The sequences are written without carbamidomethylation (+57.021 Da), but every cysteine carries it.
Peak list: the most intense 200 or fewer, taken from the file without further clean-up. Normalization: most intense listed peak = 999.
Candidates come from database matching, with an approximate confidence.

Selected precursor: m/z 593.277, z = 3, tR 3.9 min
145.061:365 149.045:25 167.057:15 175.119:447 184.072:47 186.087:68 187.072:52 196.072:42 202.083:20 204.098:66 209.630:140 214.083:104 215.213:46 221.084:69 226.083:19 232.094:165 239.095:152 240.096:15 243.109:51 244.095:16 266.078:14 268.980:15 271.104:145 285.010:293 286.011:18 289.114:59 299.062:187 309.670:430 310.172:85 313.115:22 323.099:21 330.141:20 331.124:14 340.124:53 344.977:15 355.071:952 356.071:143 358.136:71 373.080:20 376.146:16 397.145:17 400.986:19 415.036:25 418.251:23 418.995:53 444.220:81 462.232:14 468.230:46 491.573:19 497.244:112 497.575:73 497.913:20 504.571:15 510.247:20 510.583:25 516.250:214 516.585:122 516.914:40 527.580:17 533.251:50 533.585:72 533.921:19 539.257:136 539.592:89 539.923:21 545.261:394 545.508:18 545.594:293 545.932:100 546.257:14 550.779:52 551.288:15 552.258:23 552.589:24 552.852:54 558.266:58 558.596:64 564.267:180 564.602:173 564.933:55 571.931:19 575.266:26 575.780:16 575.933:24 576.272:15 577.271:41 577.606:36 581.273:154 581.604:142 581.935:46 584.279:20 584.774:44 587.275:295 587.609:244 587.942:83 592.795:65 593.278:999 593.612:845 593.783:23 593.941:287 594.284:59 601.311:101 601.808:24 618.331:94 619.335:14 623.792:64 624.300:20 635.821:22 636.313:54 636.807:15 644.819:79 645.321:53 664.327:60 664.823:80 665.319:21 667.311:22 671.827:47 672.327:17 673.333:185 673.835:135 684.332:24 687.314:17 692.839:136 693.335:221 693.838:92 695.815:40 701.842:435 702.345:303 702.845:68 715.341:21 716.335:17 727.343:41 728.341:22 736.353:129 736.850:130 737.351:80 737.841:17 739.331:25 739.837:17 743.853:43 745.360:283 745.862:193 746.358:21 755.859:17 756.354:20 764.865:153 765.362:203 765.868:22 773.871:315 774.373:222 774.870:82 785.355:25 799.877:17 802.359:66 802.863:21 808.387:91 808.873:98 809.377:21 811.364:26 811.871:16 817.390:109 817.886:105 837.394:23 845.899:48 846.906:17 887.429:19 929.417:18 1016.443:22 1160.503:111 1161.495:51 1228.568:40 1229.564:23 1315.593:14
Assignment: SGSGSGGSTGRPGDAESRR [99%]
Modifications: none
Calculated monoisotopic mass: 1776.8099 Da
Share of listed intensity explained: 70%
Cleavages seen: 13 of 18
Protein match: Proteasome-associated ATPase (arc, Q0RLU1)
Location: 6-24
Species: Frankia alni
Measured neutral mass: 1776.809 Da
Ion assignments: 593.28 is precursor+++; 593.61 is precursor+++ iso1; 175.12 is y1; 701.84 is y14++; 309.67 is y5++; 545.26 is y17+++; 145.06 is b2; 773.87 is y16++; 702.35 is y14++ iso1; 587.28 is precursor-H2O+++; 545.59 is y17+++ iso1; 593.94 is precursor+++ iso2; 745.36 is y15++; 587.61 is precursor-H2O+++ iso1; 774.37 is y16++ iso1; 693.34 is y14-NH3++; 516.25 is y16+++; 765.36 is y16-NH3++; 745.86 is y15++ iso1; 673.33 is y13++; 564.27 is y18+++; 564.60 is y18+++ iso1; 232.09 is b3; 764.87 is y16-H2O++; 271.10 is b4-H2O; 209.63 is y3++; 692.84 is y14-H2O++; 673.84 is y13++ iso1; 736.85 is y15-NH3++; 736.35 is y15-H2O++; 516.59 is y16+++ iso1; 1160.50 is b14; 817.39 is y17++; 817.89 is y17++ iso1; 214.08 is b3-H2O; 601.31 is y11++; 545.93 is y17+++ iso2; 808.87 is y17-NH3++; 618.33 is y5; 693.84 is y14-NH3++ iso1; 808.39 is y17-H2O++; 310.17 is y5++ iso1; 587.94 is precursor-H2O+++ iso2; 774.87 is y16++ iso2; 444.22 is y8++; 664.82 is y13-NH3++; 737.35 is y15-NH3++ iso1; 644.82 is y12++; 358.14 is b5-H2O; 702.85 is y14++ iso2; 802.36 is b18++; 204.10 is a3; 664.33 is y13-H2O++; 289.11 is b4; 564.93 is y18+++ iso2; 636.31 is y12-NH3++; 645.32 is y12++ iso1; 187.07 is DA internal; 550.78 is y10++; 845.90 is y18++; 184.07 is GSG-H2O internal; 601.81 is y11++ iso1; 837.39 is y18-NH3++; 418.25 is y3; 635.82 is y12-H2O++; 765.87 is y16-NH3++ iso1; 746.36 is y15++ iso2; 715.34 is y6-H2O; 809.38 is y17-NH3++ iso1; 802.86 is b18++ iso1; 665.32 is y13-NH3++ iso1; 202.08 is GSG internal; 887.43 is y8; 716.34 is y6-NH3; 376.15 is b5; 244.10 is GDA internal; 619.34 is y5 iso1

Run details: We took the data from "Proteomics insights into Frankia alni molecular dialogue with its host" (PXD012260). organism=Frankia alni ACN14a. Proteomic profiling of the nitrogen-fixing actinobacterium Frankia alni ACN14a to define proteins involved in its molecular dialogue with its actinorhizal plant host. The sample: strain: ACN14a. Digestion was done with trypsin. The mass spectrometer used for acquisition was Q Exactive.